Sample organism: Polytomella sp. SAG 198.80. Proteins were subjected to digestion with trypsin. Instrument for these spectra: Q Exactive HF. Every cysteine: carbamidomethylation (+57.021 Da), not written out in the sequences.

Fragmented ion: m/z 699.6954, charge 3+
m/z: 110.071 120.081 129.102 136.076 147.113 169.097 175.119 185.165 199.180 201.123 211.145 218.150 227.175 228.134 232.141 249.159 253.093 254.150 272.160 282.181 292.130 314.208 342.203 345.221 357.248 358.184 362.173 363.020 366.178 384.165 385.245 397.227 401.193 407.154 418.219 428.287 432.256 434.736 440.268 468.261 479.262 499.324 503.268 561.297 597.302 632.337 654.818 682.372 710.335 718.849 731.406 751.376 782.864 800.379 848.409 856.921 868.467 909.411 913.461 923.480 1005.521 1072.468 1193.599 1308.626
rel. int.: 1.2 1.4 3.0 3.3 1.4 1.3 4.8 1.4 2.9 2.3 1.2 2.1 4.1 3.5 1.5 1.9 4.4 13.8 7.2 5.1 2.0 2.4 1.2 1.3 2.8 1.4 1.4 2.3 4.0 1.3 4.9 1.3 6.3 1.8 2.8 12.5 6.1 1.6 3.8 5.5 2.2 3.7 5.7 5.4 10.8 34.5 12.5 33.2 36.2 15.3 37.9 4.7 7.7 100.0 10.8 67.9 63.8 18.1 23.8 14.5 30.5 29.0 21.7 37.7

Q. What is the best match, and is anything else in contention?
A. ASLLLYQDSTHHVAESIGR (prob. 0.99)

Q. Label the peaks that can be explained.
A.
* 110.071 = H immonium
* 136.076 = Y immonium
* 175.119 = y(1)
* 199.180 = internal-LL-28
* 201.123 = internal-SL
* 227.175 = internal-LL
* 232.141 = y(2)
* 254.150 = b(3)-18
* 272.160 = b(3)
* 292.130 = internal-YQ
* 314.208 = internal-SLL
* 345.221 = y(3)
* 357.248 = a(4)
* 385.245 = b(4)
* 407.154 = internal-YQD
* 432.256 = y(4)
* 434.736 = y(8)(2+)
* 503.268 = y(9)(2+)
* 561.297 = y(5)
* 597.302 = y(11)(2+)
* 632.337 = y(6)
* 654.818 = y(12)(2+)
* 710.335 = y(13)-17(2+)
* 718.849 = y(13)(2+)
* 731.406 = y(7)
* 800.379 = y(14)(2+)
* 848.409 = y(15)-17(2+)
* 856.921 = y(15)(2+)
* 868.467 = y(8)
* 913.461 = y(16)(2+)
* 1005.521 = y(9)
* 1193.599 = y(11)
* 1308.626 = y(12)

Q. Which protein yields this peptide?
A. mitochondrial processing peptidase (PPAR00522_LOCUS13793, A0A7S0V6E6, Polytomella parva), residues 411 to 429.

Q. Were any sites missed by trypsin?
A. No, none.